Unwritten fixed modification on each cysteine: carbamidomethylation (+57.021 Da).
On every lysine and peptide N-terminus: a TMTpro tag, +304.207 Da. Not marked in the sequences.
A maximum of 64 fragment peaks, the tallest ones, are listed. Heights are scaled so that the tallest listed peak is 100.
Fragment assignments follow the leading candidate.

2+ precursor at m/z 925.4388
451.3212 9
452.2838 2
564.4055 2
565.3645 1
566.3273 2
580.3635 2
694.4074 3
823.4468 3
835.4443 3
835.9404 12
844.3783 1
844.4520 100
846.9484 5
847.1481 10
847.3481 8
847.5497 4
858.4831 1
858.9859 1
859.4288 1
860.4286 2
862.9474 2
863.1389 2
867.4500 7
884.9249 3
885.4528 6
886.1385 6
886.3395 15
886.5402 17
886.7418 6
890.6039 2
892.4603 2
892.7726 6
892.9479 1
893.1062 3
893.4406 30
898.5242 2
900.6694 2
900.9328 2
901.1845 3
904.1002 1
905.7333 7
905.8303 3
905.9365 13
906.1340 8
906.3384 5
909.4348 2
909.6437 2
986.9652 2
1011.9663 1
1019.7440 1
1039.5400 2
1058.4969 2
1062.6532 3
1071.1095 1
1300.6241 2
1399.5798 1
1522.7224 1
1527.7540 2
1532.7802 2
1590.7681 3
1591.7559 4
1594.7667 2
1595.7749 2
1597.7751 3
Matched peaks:
- y1 +K, 451.3212
- y2 +E, 580.3635
- y3 +N, 694.4074
- y4 +E, 823.4468
- b1 +F, 452.2838
- b2 +N, 566.3273
- b4 +M[Oxidation]F, 860.4286
- y6-H3PO4, 1039.5400
- y8-H3PO4, 1300.6241
- b6-H3PO4, 1058.4969
- precursor-CH4SO++, 893.4406
Shortlist:
1) FNM[Oxidation]FS[Phospho]ENEK 90%
Modified residues: oxidation on M3 and phosphorylation on S5
Molecular formula: C66[13C]14H123N14[15N]4O27PS
Monoisotopic mass: 1848.8614 Da
Share of listed intensity explained: 16%
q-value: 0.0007
Source protein: Uncharacterized protein (PF3D7_0824800, Q8IB82)
Location: 419-427
Protein's organism: Plasmodium falciparum

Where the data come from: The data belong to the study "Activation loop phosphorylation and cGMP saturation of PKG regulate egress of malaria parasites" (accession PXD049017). Source species: Plasmodium falciparum 3D7. Protein cleavage by trypsin. Recorded with CID fragmentation (instrument: Orbitrap Eclipse).